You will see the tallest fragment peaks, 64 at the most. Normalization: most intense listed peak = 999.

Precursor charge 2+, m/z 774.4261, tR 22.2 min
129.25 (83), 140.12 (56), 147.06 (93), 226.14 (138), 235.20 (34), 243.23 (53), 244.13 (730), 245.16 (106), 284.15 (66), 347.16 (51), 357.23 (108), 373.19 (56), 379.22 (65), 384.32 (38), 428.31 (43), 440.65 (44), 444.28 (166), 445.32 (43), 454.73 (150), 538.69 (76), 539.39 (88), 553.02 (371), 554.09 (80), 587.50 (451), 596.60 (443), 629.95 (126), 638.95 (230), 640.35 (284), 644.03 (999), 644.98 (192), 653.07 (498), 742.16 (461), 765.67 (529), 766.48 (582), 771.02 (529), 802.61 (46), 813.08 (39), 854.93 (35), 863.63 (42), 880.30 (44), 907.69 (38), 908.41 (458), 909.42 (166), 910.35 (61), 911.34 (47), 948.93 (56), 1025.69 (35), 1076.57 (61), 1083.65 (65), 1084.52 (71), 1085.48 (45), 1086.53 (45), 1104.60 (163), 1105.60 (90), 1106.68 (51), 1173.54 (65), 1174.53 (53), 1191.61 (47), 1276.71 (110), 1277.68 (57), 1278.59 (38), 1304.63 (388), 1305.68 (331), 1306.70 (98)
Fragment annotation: 147.06 [y1]; 244.13 [y2]; 357.23 [y3]; 444.28 [y4]; 640.35 [y6]; 384.32 [b3]; 908.41 [b7]; 454.73 [b7(2+)]; 1104.60 [b9]; 553.02 [b9(2+)]; 1191.61 [b10]; 596.60 [b10(2+)]; 1304.63 [b11]; 653.07 [b11(2+)]; 226.14 [y2-H2O]; 1173.54 [b10-H2O]; 1076.57 [a9]; 1276.71 [a11]; 765.67 [parent-H2O(2+)]; 445.32 [y4 13C]; 909.42 [b7 13C]; 1105.60 [b9 13C]; 1305.68 [b11 13C]
Rank 1: RLNHSYHPVSLPK (prob. 99%)
Chemical formula: C70H110N22O18; Monoisotopic mass: 1546.8368 Da; Protein's organism: Mus musculus; Residues the ladder does not order: R1-N3, H4-H7, P8-V9

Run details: Species of origin: Mus musculus. Experimental condition: strain: Swiss; material: brain synaptic membrane fraction; time: postnatal day 15. Digestion of the proteins employed trypsin. MS instrument: Orbitrap Fusion | fragmentation: HCD. Expect fragment mass errors of up to 0.5 m/z.